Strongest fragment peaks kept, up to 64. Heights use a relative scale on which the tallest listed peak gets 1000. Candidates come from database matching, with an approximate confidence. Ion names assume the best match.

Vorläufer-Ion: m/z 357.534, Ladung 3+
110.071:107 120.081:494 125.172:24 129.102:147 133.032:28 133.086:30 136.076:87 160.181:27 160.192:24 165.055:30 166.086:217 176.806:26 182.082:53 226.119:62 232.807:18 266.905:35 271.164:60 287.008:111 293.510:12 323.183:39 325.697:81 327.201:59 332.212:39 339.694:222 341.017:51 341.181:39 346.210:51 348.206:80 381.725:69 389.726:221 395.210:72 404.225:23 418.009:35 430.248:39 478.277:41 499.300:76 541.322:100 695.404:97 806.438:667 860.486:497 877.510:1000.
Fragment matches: y1 +F 166.086, b4 541.322, b4^2 271.164, b5^2 +H 339.694, b6 +Q 806.438, b6-NH3^2 395.210, immonium H 110.071, immonium F 120.081
Potential peptides:
  DRIRHQVF | 75%
  DRLRHQVF | 25%
The sequence fits with Ile and with Leu.
Neutral mass: 1069.580 Da

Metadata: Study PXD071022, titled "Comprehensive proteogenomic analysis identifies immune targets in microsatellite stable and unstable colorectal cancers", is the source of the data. The sample was prepared from Homo sapiens. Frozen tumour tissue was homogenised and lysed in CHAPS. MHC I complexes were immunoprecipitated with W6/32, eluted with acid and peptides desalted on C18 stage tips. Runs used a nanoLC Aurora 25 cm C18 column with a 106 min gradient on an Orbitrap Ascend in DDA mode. The sample: material: primary tumor tissue (colon); clinical group: colorectal adenocarcinoma; extract: HLA class I peptides (W6/32 immunoprecipitation). Enzyme field: none; sample not digested. Analysis was carried out on Orbitrap Ascend.